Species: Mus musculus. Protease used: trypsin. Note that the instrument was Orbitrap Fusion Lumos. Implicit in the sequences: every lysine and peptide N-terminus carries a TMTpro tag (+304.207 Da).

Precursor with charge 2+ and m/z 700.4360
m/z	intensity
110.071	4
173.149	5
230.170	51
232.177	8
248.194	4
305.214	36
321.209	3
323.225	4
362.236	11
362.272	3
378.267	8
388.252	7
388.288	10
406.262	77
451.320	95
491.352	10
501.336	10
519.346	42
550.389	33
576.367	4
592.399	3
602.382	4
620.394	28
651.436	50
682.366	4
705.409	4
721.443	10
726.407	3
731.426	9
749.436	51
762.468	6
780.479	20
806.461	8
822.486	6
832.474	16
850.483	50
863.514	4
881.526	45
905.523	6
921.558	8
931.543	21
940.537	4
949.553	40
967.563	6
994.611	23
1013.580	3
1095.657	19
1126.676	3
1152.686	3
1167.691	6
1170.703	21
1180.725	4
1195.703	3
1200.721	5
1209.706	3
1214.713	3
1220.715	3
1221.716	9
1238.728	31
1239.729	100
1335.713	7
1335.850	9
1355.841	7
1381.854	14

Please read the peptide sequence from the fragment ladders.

Precursor: m/z 700.4360; charge: 2+; neutral mass: 1398.857 Da.

y ladder from the C-terminus, baseline water + proton = 19.018:
y1 451.320: +432.302 = K(+304.21)
y2 550.389: +99.069 = V
y3 651.436: +101.047 = T
y4 780.479: +129.043 = E
y5 881.526: +101.047 = T
y6 994.611: +113.085 = L/I
Spacing between the final y ion and MH+: 405.25 = T with the terminal +304.21

Start at 1.007 (a proton) and follow the b series from the N-terminus:
b1 406.262: +405.255 = T with the terminal +304.21
b2 519.346: +113.084 = L/I
b3 620.394: +101.048 = T
b4 749.436: +129.042 = E
b5 850.483: +101.047 = T
b6 949.553: +99.070 = V
Last b -> MH+ - H2O (whole peptide): 432.30 = K(+304.21)

It matches TITETVK, which is 1398.858 Da by calculation. Caveat: nothing in these steps tells L from I.

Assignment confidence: 0.99
Assignments: 305.214: intact tag | 378.267: a1 | 406.262: b1 | 451.320: y1 | 491.352: a2 | 501.336: b2-H2O | 519.346: b2 | 550.389: y2 | 592.399: a3 | 602.382: b3-H2O | 620.394: b3 | 651.436: y3 | 721.443: a4 | 731.426: b4-H2O | 749.436: b4 | 762.468: y4-H2O | 780.479: y4 | 822.486: a5 | 832.474: b5-H2O | 850.483: b5 | 863.514: y5-H2O | 881.526: y5 | 921.558: a6 | 931.543: b6-H2O | 949.553: b6 | 994.611: y6